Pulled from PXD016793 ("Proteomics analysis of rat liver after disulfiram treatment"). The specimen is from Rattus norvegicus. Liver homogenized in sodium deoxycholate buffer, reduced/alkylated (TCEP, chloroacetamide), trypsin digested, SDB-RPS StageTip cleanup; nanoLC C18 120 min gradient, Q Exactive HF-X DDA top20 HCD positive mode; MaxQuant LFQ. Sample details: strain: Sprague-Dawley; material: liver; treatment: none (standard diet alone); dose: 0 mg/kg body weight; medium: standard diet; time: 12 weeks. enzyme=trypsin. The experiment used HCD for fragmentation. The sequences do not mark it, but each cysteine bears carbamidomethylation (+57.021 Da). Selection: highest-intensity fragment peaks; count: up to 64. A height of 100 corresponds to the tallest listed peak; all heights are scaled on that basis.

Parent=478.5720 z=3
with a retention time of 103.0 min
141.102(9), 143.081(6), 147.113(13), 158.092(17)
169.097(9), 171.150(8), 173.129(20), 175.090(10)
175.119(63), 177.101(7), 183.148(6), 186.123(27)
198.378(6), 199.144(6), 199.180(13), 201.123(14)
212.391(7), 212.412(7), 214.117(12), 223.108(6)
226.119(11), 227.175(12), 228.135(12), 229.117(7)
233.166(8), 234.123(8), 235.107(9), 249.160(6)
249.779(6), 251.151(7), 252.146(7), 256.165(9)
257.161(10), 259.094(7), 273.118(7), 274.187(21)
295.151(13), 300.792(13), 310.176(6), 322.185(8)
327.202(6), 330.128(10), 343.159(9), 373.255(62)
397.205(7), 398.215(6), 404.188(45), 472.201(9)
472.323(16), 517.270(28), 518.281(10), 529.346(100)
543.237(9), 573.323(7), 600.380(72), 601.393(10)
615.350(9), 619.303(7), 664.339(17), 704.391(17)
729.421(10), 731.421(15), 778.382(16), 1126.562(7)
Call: NVEEAINFINDR
Match probability: 99%
PTMs: none
Elemental formula: C61H96N18O22
Precursor mass error: -0.3 ppm
Matched intensity: 28%
Backbone bonds with an ion: 9 of 11
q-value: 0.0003
Neutral mass: 1432.694 Da
Peak identities: y(1)-NH3 at 158.092, y(1) at 175.119, a(2) at 186.123, b(2) at 214.117, y(2)-NH3 at 273.118, internal-EEA at 330.128, b(3) at 343.159, y(3) at 404.188, b(4) at 472.201, y(4) at 517.270, b(5) at 543.237, y(5) at 664.339, y(6) at 778.382
Apparently also in the isolation window: LKEVFSMAGVVVR, 3+, precursor 478.94. Ions: y(2) at 274.187, y(3) at 373.255, y(4) at 472.323, y(5) at 529.346, y(6) at 600.380, b(6) at 704.391, y(7) at 731.421